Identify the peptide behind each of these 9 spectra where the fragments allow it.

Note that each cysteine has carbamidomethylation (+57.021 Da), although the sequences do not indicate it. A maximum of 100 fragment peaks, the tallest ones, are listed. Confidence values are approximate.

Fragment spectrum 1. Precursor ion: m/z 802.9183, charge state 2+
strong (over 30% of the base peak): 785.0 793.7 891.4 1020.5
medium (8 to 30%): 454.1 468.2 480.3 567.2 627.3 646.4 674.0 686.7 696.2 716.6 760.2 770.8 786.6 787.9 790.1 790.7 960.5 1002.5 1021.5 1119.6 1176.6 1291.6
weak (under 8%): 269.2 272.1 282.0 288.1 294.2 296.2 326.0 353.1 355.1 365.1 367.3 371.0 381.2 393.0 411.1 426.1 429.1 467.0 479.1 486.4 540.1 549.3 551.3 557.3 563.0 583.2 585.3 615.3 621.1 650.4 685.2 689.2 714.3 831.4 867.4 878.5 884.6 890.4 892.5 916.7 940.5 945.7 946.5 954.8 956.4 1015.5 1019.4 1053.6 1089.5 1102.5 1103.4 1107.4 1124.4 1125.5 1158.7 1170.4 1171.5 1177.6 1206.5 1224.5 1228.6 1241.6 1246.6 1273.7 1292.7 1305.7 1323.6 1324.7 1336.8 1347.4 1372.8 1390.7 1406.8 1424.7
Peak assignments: 282.0 (y2) | 381.2 (y3) | 480.3 (y4) | 627.3 (y5) | 891.4 (y7) | 1020.5 (y8) | 1119.6 (y9) | 1176.6 (y10) | 1291.6 (y11) | 646.4 (y11++) | 1390.7 (y12) | 429.1 (b4) | 585.3 (b6) | 714.3 (b7) | 1125.5 (b10) | 1224.5 (b11) | 1323.6 (b12) | 1424.7 (b13) | 1002.5 (y8-H2O) | 1102.5 (y9-NH3) | 1273.7 (y11-H2O) | 296.2 (b3-H2O) | 411.1 (b4-H2O) | 468.2 (b5-H2O) | 567.2 (b6-H2O) | 960.5 (b9-H2O) | 1107.4 (b10-H2O) | 1206.5 (b11-H2O) | 557.3 (a6) | 696.2 (b7-H2O or y12++) | 793.7 (p-H2O++) | 892.5 (y7 isotope) | 1021.5 (y8 isotope) | 1177.6 (y10 isotope) | 1292.7 (y11 isotope) | 1324.7 (b12 isotope)
Ranking:
  LTVDGVETYM(+15.99)VVTR(+6.02) | 99%
Modifications: oxidation on M10 and a heavy SILAC label on R14 | Formula: C63[13C]6H115N17O24S | Source protein: Phosphatidylinositol 5-phosphate 4-kinase type-2 beta (PIP4K2B, P78356) | Precursor neutral mass: 1603.822 Da

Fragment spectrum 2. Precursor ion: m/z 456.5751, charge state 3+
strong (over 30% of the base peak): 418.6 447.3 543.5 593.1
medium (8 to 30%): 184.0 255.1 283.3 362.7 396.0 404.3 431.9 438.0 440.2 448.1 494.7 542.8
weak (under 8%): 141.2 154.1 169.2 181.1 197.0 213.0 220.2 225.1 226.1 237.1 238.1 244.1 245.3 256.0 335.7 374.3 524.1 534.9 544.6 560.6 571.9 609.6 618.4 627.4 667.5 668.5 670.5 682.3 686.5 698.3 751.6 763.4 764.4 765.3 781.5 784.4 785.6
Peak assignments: no ion series assigned
Ranking: not identified
Precursor neutral mass: 1366.703 Da

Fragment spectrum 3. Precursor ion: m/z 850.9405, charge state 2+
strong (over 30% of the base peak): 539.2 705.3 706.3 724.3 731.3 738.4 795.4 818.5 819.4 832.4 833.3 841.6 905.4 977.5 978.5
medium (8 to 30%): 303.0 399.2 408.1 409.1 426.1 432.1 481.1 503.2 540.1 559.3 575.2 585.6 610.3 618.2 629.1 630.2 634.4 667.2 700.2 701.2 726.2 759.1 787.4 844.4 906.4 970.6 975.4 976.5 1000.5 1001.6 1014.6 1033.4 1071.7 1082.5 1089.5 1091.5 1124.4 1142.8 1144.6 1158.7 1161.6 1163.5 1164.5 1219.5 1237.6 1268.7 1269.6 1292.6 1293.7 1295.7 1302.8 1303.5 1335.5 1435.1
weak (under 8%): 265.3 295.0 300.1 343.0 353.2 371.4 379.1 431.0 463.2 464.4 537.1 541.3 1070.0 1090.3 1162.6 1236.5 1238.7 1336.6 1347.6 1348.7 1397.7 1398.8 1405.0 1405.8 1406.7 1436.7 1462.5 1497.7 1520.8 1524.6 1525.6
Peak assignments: 559.3 (y4) | 630.2 (y5) | 731.3 (y6) | 844.4 (y7) | 1014.6 (y9) | 1158.7 (y11) | 759.1 (y15++) | 300.1 (b3) | 970.6 (b11) | 1071.7 (b12) | 1520.8 (b16) | 371.4 (a4) | 399.2 (b4 or y3) | 841.6 (p-H2O++)
Ranking:
  ALDVGSGSGILTACFAR(+6.02) | 90%
Modifications: a heavy SILAC label on R17 | Formula: C66[13C]6H119N21O24S | Source protein: Protein-L-isoaspartate(D-aspartate) O-methyltransferase (PCMT1, P22061) | Precursor neutral mass: 1699.866 Da

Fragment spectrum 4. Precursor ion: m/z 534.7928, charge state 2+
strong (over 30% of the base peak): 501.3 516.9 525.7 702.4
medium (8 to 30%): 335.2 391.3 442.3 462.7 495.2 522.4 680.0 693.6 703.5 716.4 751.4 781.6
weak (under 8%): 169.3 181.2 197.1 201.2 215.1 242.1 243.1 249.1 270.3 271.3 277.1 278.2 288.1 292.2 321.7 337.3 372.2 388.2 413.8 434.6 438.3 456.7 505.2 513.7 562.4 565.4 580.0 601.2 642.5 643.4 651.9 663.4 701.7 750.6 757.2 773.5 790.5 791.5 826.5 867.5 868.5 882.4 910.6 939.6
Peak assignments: 278.2 (y2) | 335.2 (y3) | 562.4 (y5) | 663.4 (y6) | 826.5 (y7) | 413.8 (y7++) | 791.5 (b7) | 388.2 (b3-H2O) | 716.4 (b6-H2O) | 525.7 (p-H2O++)
Ranking:
  EIYTNLGPR(+6.02) | 90%
Modifications: a heavy SILAC label on R9 | Formula: C41[13C]6H75N13O15 | Precursor neutral mass: 1067.571 Da

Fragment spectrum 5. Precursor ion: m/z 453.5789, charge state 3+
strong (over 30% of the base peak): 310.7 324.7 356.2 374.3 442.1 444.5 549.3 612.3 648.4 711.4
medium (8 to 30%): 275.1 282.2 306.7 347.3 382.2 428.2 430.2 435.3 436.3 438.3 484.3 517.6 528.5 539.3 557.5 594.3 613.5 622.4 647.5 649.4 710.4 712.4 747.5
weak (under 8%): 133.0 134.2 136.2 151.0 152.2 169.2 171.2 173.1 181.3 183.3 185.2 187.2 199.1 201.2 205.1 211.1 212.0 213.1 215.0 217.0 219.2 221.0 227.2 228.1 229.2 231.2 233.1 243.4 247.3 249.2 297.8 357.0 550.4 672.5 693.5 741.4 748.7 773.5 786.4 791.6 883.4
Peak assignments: 282.2 (y2) | 484.3 (y4) | 612.3 (y5) | 306.7 (y5++) | 711.4 (y6) | 356.2 (y6++) | 549.3 (b5) | 275.1 (b5++) | 648.4 (b6) | 324.7 (b6++) | 747.5 (b7) | 374.3 (b7++) | 438.3 (b8++) | 539.3 (b10++) | 594.3 (y5-H2O) | 693.5 (y6-H2O) | 347.3 (y6-H2O++) | 435.3 (b4-NH3) | 550.4 (b5 isotope) | 613.5 (y5 isotope) | 649.4 (b6 isotope) | 712.4 (y6 isotope) | 748.7 (b7 isotope)
Ranking:
  K(+4.03)FGDPVVQSDMK(+4.03) | 99%
Modifications: a SILAC label on K1 and a SILAC label on K12 | Formula: C59H87[2H]8N15O19S | Source protein: Heat shock 70 kDa protein 1A (HSPA1A, P0DMV8) | Precursor neutral mass: 1357.715 Da

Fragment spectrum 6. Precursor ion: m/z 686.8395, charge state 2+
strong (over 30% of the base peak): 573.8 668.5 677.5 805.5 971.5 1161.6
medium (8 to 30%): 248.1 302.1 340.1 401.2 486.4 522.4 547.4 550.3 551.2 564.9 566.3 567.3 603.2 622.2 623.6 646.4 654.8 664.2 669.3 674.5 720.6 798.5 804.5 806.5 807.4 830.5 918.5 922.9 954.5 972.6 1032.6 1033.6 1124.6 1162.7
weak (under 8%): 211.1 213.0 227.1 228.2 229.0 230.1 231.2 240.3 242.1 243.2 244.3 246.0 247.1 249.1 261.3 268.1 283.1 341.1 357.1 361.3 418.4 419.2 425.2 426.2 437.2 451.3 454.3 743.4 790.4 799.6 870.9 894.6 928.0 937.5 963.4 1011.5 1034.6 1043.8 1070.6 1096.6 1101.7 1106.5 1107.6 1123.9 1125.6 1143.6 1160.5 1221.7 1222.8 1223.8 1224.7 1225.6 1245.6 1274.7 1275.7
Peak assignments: 451.3 (y4) | 340.1 (y6++) | 954.5 (y8) | 1101.7 (y9) | 937.5 (y8-NH3) | 401.2 (b4-H2O) | 1032.6 (b9-H2O) | 244.3 (a3) | 566.3 (y5 or b5) | 807.4 (y7 or b7) | 677.5 (p-H2O++) | 1033.6 (b9-H2O isotope)
Ranking:
  DGVM(+15.99)FQIDQATK(+4.03) | 99%
Modifications: oxidation on M4 and a SILAC label on K12 | Formula: C58H89[2H]4N15O21S | Source protein: Mammalian ependymin-related protein 1 (EPDR1, Q9UM22) | Precursor neutral mass: 1371.664 Da

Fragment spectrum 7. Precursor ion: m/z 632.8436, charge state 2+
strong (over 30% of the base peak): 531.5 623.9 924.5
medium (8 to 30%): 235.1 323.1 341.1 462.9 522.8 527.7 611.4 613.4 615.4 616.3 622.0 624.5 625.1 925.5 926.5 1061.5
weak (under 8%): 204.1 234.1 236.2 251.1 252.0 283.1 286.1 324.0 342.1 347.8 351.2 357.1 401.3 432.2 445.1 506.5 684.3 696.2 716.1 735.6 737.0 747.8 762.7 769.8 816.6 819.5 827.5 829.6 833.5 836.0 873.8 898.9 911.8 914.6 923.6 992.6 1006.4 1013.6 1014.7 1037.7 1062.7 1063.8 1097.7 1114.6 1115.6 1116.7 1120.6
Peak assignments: 351.2 (y3) | 696.2 (y6) | 827.5 (y7) | 924.5 (y8) | 462.9 (y8++) | 1061.5 (y9) | 531.5 (y9++) | 204.1 (b2) | 341.1 (b3) | 684.3 (b6) | 914.6 (b8) | 1013.6 (b9) | 1114.6 (b10) | 235.1 (y2-NH3) | 323.1 (b3-H2O) | 623.9 (p-H2O++) | 925.5 (y8 isotope) | 1014.7 (b9 isotope) | 1062.7 (y9 isotope) | 1115.6 (b10 isotope)
Ranking:
  AK(+4.03)HPMDTEVTK(+4.03) | 99%
Modifications: a SILAC label on K2 and a SILAC label on K11 | Formula: C53H81[2H]8N15O18S | Source protein: AP-2 complex subunit alpha-2 (AP2A2, O94973) | Precursor neutral mass: 1263.673 Da

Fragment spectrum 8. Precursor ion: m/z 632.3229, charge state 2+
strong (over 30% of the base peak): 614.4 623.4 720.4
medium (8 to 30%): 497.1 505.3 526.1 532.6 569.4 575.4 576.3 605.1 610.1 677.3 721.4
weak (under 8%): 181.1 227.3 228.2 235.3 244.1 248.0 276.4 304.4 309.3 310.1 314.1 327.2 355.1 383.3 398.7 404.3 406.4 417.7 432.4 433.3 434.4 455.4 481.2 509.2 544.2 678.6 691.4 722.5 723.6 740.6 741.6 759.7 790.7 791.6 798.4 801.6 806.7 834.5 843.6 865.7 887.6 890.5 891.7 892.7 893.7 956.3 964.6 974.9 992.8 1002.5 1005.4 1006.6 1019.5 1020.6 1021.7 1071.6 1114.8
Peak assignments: 181.1 (y1) | 509.2 (y4) | 720.4 (y7) | 834.5 (y8) | 532.6 (y11++) | 544.2 (b6) | 355.1 (b4-H2O) | 526.1 (b6-H2O) | 721.4 (y7 isotope)
Ranking:
  EATAGNPGGQTVR(+6.02) | 99%
Modifications: a heavy SILAC label on R13 | Formula: C44[13C]6H84N18O20 | Source protein: Multifunctional protein CAD (CAD, P27708) | Precursor neutral mass: 1262.631 Da

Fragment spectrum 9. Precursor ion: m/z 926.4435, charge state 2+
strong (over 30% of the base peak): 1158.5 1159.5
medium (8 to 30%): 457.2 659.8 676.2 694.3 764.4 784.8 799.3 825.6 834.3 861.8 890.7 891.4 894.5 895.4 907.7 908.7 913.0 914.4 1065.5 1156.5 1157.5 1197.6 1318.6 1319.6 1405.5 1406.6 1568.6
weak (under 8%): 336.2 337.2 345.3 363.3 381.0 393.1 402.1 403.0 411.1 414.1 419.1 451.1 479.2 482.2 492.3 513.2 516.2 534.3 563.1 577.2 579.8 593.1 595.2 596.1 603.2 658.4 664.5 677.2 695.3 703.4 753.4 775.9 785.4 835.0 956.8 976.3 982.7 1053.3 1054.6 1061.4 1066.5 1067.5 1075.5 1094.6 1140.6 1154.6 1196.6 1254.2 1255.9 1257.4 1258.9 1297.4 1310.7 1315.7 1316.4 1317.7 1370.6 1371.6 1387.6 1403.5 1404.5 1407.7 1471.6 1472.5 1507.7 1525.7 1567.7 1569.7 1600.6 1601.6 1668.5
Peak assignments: 482.2 (y4) | 595.2 (y5) | 799.3 (y7) | 914.4 (y8) | 1061.4 (y9) | 1158.5 (y10) | 579.8 (y10++) | 1318.6 (y11) | 659.8 (y11++) | 1405.5 (y12) | 703.4 (y12++) | 1568.6 (y13) | 784.8 (y13++) | 834.3 (y14++) | 534.3 (b5) | 694.3 (b6) | 1053.3 (b9) | 1257.4 (b11) | 1370.6 (b12) | 1471.6 (b13) | 1600.6 (b14) | 577.2 (y5-H2O) | 1140.6 (y10-H2O) | 1387.6 (y12-H2O) | 825.6 (y14-H2O++) | 516.2 (b5-H2O) | 676.2 (b6-H2O) | 419.1 (a4) | 596.1 (y5 isotope) | 695.3 (b6 isotope) | 1159.5 (y10 isotope) | 1319.6 (y11 isotope) | 1371.6 (b12 isotope) | 1406.6 (y12 isotope) | 1472.5 (b13 isotope) | 1569.7 (y13 isotope) | 1601.6 (b14 isotope)
Ranking:
  IAVYSCPFDGM(+15.99)ITETK(+4.03) | 99%
Modifications: oxidation on M11 and a SILAC label on K16 | Formula: C81H122[2H]4N18O27S2 | Source protein: T-complex protein 1 subunit theta (CCT8, P50990) | Precursor neutral mass: 1850.872 Da

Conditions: The biological material was derived from Homo sapiens. The enzyme used for digestion was trypsin. Acquired on LTQ Orbitrap Elite. Expect fragment mass errors of up to 0.5 m/z.